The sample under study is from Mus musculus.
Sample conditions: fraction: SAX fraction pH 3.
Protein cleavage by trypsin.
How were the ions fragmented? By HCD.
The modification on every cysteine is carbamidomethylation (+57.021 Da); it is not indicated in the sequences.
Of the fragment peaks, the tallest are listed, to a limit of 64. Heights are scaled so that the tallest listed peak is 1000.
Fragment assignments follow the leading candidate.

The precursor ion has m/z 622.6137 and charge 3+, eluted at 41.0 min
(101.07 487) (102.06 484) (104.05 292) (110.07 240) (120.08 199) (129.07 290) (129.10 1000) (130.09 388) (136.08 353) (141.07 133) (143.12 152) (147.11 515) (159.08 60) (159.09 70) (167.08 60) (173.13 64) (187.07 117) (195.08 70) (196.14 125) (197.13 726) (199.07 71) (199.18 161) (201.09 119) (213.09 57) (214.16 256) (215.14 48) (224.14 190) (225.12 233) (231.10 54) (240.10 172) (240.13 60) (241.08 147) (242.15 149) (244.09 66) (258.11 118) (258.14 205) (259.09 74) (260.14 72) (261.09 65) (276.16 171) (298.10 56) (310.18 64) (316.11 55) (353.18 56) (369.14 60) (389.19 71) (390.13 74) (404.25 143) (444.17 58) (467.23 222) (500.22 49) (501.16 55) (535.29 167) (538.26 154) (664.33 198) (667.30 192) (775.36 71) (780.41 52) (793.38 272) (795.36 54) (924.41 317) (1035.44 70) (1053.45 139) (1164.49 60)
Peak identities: 147.11 y1 +K, 276.16 y2 +E, 404.25 y3 +K, 535.29 y4 +M, 664.33 y5 +E, 793.38 y6 +E, 924.41 y7 +M, 1053.45 y8 +E, 242.15 b2 +QL, 129.10 y1-H2O, 130.09 y1-NH3, 258.14 y2-H2O, 775.36 y6-H2O, 1035.44 y8-H2O, 1164.49 y9-NH3, 224.14 b2-H2O, 225.12 b2-NH3, 353.18 b3-NH3, 467.23 b4-H2O, 538.26 b5-H2O, 667.30 b6-H2O, 795.36 b7-H2O, 101.07 a1, 214.16 a2, 159.08 int. DA-CO, 187.07 int. DA, 201.09 int. AE, 231.10 int. EE-CO, 240.10 int. EQ-H2O, 241.08 int. EE-H2O, 244.09 int. QD, 258.11 int. EQ, 259.09 int. EE, 260.14 int. MK, 261.09 int. EM, 298.10 int. DAE-H2O, 316.11 int. DAE, 389.19 int. EMK, 390.13 int. EME, 444.17 int. QDAE, 102.06 immonium E, 104.05 immonium M
Ranking: {"QLQDAEQEMEEMKEK": "99%"}
Formula: C75H124N20O31S2
Monoisotopic mass: 1864.8183 Da
Precursor error: +0.5 ppm
Intensity explained: 71%
Bond coverage: 9 of 14
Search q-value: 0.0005
Source protein: Golgb1 protein (Golgb1, B2RWW2)
Precursor neutral mass: 1864.819 Da
Order taken from the database: Q1-L2, Q3-Q7